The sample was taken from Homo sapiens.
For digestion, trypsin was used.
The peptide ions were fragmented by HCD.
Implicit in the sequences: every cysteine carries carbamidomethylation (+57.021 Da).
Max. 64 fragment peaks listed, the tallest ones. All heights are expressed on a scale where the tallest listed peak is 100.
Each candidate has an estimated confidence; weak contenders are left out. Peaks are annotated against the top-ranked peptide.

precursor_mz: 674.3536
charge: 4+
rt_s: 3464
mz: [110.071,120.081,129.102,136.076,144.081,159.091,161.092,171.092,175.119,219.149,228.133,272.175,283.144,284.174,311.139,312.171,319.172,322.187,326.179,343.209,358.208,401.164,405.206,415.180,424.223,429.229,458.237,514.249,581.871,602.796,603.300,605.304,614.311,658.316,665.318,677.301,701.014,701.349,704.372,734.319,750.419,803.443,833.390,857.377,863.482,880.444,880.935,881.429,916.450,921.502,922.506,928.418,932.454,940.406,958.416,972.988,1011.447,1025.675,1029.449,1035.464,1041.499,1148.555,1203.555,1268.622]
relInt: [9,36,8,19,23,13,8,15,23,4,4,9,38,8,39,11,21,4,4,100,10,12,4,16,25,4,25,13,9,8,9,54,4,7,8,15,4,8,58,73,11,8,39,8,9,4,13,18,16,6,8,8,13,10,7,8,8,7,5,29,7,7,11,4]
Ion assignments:
y1 +R: 175.119
y3 +PA: 343.209
y4 +D: 458.237
y5 +F: 605.304
y6 +V: 704.372
y7 +V: 803.443
y17++: 880.935
y18++ +A: 916.450
y19++ +L: 972.988
b2 +FY: 311.139
b3 +L: 424.223
b7: 750.419
y3-NH3: 326.179
a2: 283.144
int. GGL: 228.133
int. EPSS: 401.164
immonium F: 120.081
immonium Y: 136.076
y17++ isotope: 881.429
Possible sequences:
1. FYLVGGLLAGGAREPSSDTVVFDPAR: 90%
PTMs: none | Mass error: +1.5 ppm | Intensity explained: 50% | Protein: Kelch domain-containing protein 9 (KLHDC9, Q8NEP7) | Position in protein: 40-65 | Protein's organism: Homo sapiens | Measured neutral mass: 2693.385 Da | Order not fixed by the main ion series: F1-Y2, V4-L7, G10-T19, P24-A25